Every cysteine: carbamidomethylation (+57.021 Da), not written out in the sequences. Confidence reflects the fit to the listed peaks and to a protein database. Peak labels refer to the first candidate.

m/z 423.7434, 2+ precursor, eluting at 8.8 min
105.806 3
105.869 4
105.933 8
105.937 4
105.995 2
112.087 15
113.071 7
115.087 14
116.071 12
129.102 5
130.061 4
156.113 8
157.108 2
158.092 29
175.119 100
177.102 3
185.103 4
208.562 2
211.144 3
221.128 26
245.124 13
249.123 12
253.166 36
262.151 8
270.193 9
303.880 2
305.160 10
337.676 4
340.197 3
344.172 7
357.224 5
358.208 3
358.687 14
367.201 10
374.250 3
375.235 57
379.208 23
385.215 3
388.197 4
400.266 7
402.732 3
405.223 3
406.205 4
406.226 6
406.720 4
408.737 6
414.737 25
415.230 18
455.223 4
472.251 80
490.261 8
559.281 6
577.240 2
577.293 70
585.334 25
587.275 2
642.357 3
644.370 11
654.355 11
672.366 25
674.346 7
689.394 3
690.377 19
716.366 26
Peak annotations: 175.119 y1, 262.151 y2, 375.235 y3, 490.261 y4, 577.293 y5, 367.201 y6^2, 270.193 b2, 357.224 b3, 472.251 b4, 585.334 b5, 672.366 b6, 157.108 y1-H2O, 158.092 y1-NH3, 245.124 y2-NH3, 358.208 y3-NH3, 559.281 y5-H2O, 716.366 y6-NH3, 358.687 y6-NH3^2, 253.166 b2-NH3, 340.197 b3-NH3, 455.223 b4-NH3, 654.355 b6-H2O, 644.370 a6, 414.737 precursor-H2O^2, 415.230 precursor-NH3^2, 112.087 R-NH3 immonium
Putative peptide: LRSDLSR
Chance of being right: 0.90
Lower-ranked matches: none found
Chemical formula: C34H63N13O12 | Precursor error: +0.4 ppm | Observed mass: 845.472 Da | Residues the ladder does not order: none

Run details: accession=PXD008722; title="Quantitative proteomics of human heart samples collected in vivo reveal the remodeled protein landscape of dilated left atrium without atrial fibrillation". Species of origin: Homo sapiens. The sample: material: right atrium biopsy; clinical group: mitral valve regurgitation; fraction: 11. Proteolysis was carried out with trypsin. MS instrument: Q Exactive | fragmentation: HCD.